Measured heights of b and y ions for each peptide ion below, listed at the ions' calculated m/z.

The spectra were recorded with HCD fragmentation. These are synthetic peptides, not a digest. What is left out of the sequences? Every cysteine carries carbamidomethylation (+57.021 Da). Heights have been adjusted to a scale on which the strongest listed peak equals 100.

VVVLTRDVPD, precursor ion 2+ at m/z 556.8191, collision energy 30
199.144 59 b2
231.098 94 y2
298.213 14 b3
330.166 2 y3
392.240 3 b7++
601.294 4 y5
702.342 27 y6
783.472 22 b7
815.426 44 y7
882.541 55 b8
914.494 100 y8
1013.563 5 y9

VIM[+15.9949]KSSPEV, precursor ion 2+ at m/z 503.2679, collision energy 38
118.086 86 y1
213.160 63 b2
247.129 8 y2
344.182 100 y3
360.195 45 b3
431.214 21 y4
444.728 5 b8++
453.734 5 y8++
488.290 7 b4
575.322 6 b5
646.341 40 y6
662.354 21 b6
793.376 60 y7
888.450 8 b8
906.460 8 y8

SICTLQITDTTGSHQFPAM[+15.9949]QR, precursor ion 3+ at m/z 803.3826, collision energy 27
175.119 10 y1
201.123 32 b2
361.154 23 b3
447.219 3 y7++
462.202 16 b4
575.286 6 b5
587.775 3 y10++
618.303 32 y5
638.299 16 y11++
688.822 16 y12++
703.344 6 b6
746.336 19 y13++
765.371 23 y6
796.860 100 y14++
816.428 3 b7
822.388 3 b15++
853.402 97 y15++
893.430 13 y7
917.431 87 y16++
973.973 42 y17++
1024.497 58 y18++
1030.489 6 y8
1104.512 45 y19++
1117.521 3 y9
1174.542 10 y10
1275.590 6 y11
1491.665 3 y13
1592.712 6 y14

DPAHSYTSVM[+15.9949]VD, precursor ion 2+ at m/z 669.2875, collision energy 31
233.113 100 y2
380.149 55 y3
421.183 52 b4
479.717 31 b9++
508.215 20 b5
553.235 51 b10++
671.278 19 b6
772.326 36 b7
859.358 47 b8
958.427 86 b9
1105.462 91 b10

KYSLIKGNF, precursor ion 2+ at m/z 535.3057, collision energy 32
166.086 22 y1
280.129 10 y2
292.166 27 b2
379.198 7 b3
452.766 12 b8++
465.246 95 y4
492.282 12 b4
578.330 37 y5
605.366 29 b5
691.414 20 y6
733.461 17 b6
778.446 100 y7
790.482 5 b7
904.525 5 b8
941.509 54 y8

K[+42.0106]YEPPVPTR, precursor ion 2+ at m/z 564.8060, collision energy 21
333.700 7 y6++
334.176 40 b2
373.219 32 y3
463.219 56 b3
560.271 2 b4
569.341 6 y5
666.393 100 y6
756.393 21 b6
795.436 40 y7
958.499 6 y8

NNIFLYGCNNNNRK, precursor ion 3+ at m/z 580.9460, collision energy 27
147.113 5 y1
229.093 39 b2
342.177 17 b3
460.212 2 y7++
488.723 16 y8++
570.254 49 y9++
626.796 44 y10++
645.343 3 y5
700.330 100 y11++
756.872 24 y12++
759.386 5 y6
797.863 1 b13++
813.894 3 y13++
919.416 2 y7
976.438 10 y8
1139.501 6 y9